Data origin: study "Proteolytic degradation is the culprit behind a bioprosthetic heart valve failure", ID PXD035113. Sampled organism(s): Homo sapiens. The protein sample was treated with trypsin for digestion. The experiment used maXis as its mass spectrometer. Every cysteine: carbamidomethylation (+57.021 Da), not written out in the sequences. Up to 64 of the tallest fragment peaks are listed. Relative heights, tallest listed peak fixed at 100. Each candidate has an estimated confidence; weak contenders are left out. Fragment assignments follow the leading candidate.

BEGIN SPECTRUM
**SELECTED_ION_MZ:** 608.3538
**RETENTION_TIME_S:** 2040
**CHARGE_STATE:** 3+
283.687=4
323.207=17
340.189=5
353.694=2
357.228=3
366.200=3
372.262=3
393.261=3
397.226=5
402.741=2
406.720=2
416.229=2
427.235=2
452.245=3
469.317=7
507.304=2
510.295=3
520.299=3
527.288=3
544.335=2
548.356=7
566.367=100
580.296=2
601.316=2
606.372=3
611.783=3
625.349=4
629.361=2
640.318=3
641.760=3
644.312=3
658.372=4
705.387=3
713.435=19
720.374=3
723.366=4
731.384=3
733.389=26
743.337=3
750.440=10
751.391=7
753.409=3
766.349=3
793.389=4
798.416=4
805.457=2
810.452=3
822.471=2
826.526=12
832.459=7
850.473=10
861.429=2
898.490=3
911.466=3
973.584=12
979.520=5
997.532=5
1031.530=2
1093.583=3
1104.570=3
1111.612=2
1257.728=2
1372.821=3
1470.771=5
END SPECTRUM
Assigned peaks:
mz,ion
283.687,y5^2
323.207,int PPK
340.189,b3
357.228,y6^2
372.262,y3
469.317,y4
510.295,b5
566.367,y5
713.435,y6
733.389,b8-H2O
751.391,b8
822.471,a9
826.526,y7
832.459,b9-H2O
850.473,b9
973.584,y8
979.520,b10-H2O
997.532,b10
What it could be:
* PELLGGPSVFLFPPKPK [80%]
* PELLGGPSVFIFPPKPK [15%]
The sequence fits with Ile and with Leu.
Precursor neutral mass: 1822.040 Da